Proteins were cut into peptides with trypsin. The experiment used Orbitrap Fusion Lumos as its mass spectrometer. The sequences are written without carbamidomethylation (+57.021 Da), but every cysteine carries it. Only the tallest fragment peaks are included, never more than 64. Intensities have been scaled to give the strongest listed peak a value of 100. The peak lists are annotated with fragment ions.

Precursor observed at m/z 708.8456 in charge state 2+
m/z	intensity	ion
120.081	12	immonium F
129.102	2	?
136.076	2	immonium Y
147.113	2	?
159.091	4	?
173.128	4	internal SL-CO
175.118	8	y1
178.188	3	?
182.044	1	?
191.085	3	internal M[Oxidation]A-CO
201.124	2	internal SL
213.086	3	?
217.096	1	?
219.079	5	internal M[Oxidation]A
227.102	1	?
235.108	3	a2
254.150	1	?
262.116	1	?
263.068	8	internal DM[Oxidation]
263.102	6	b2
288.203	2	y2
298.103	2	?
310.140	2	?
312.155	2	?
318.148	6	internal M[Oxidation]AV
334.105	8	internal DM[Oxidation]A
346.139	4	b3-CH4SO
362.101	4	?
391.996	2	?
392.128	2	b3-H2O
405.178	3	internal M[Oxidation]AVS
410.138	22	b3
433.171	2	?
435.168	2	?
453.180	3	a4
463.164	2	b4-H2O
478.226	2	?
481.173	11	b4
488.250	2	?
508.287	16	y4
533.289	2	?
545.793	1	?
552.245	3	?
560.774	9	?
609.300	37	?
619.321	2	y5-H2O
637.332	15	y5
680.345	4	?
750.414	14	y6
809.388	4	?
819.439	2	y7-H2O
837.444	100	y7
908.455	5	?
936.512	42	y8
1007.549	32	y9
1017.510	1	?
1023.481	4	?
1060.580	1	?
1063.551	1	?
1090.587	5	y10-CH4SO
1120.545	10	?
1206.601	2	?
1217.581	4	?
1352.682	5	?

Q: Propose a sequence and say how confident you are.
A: FDM[Oxidation]AVSLEGYLR (confidence 99%)

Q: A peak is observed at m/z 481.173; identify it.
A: The peak at m/z 481.173 comes from b4, that is, the first 4 residues (FDMA), charge 1+.

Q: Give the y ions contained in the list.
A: y1, y2, y4, y5, y6, y7, y8 and y9.